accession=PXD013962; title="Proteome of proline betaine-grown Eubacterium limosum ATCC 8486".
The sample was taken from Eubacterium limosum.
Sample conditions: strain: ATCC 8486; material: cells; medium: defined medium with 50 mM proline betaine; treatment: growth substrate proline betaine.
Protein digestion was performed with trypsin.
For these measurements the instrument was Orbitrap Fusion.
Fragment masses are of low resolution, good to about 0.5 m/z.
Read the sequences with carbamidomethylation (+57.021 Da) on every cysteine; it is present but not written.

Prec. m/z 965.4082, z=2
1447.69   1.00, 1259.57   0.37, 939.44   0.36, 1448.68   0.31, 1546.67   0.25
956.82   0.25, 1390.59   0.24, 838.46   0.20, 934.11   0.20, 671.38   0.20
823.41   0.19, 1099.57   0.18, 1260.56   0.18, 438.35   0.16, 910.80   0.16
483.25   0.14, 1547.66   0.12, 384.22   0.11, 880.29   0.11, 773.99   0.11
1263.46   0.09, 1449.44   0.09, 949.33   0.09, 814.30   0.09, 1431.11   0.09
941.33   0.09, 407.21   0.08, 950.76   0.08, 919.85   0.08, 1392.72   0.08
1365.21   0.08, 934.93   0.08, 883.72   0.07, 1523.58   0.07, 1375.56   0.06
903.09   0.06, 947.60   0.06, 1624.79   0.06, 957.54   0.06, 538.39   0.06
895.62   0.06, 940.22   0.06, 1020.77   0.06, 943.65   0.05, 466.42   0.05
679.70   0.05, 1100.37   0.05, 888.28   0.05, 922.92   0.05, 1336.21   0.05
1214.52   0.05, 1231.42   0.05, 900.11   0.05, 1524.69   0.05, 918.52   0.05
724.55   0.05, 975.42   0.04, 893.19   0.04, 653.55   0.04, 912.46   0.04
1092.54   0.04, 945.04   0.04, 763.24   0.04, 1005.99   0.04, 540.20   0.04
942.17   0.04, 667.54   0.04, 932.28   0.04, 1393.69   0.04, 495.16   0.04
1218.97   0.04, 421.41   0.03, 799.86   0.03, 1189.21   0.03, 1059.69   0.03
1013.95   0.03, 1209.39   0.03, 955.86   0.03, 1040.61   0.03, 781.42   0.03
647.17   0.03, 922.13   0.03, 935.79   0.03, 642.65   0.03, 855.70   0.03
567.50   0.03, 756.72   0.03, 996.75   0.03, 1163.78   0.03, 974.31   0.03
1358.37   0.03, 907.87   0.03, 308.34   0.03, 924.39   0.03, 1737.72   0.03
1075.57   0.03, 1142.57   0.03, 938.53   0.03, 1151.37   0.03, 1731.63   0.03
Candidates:
- GINVVGMCCTGNEMTMR 0.99
Modifications: only the fixed ones
Monoisotopic mass: 1928.8035 Da
Explained intensity: 58%
Cleavages seen: 14 of 16
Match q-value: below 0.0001
Observed mass: 1928.802 Da
Explained peaks: 1447.69 y12 | 1259.57 y10 | 939.44 y8 | 1448.68 y12 isotope | 1546.67 y13 | 1390.59 y11 | 838.46 y7 | 671.38 b7 | 823.41 y14++ | 1099.57 y9 | 1260.56 y10 isotope | 483.25 b5 | 1547.66 y13 isotope | 384.22 b4 | 880.29 y15++ | 773.99 y13++ | 1263.46 b12 | 814.30 y14-H2O++ or b8-NH3 | 407.21 y3 | 1392.72 b13 | 1523.58 b14 | 1375.56 b13-NH3 | 1624.79 b15 | 538.39 y4 | 466.42 b5-NH3 | 1100.37 y9 isotope | 1524.69 b14 isotope | 653.55 b7-H2O | 1092.54 b10 | 1393.69 b13 isotope | 781.42 y6 | 1737.72 b16-H2O | 1075.57 b10-NH3